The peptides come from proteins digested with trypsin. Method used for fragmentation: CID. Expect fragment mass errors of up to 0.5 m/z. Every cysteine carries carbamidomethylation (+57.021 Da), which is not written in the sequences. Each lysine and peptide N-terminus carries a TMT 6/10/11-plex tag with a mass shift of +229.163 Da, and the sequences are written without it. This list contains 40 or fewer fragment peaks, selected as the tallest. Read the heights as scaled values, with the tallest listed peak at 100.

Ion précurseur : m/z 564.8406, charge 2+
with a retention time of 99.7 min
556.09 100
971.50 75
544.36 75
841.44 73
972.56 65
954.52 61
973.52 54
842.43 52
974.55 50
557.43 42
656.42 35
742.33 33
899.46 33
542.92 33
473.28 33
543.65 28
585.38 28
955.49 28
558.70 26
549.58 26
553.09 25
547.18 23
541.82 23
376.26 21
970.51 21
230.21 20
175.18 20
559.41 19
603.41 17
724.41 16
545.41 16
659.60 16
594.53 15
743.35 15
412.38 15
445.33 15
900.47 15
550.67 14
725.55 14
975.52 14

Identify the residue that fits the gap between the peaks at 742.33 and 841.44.
The residue matching the gap of 99.11 is valine (V), residue mass 99.07.

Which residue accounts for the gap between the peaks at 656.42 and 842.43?
Difference 186.01, in line with tryptophan (W) (residue mass 186.08).

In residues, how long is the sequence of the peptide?
It has 8 residues.

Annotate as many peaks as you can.
175.18  y(1)+
585.38  y(5)+
656.42  y(6)+
842.43  y(7)+
473.28  b(2)+
544.36  b(3)+
742.33  b(5)+
841.44  b(6)+
954.52  b(7)+
724.41  b(5)-H2O+
445.33  a(2)+
556.09  precursor-H2O++
545.41  b(3)+ iso1
743.35  b(5)+ iso1
955.49  b(7)+ iso1

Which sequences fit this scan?
GWAPTVLR
Match confidence: very high, 99%

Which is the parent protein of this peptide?
Mitochondrial glutathione transporter SLC25A40 (SLC25A40, Q8TBP6), residues 198 to 205.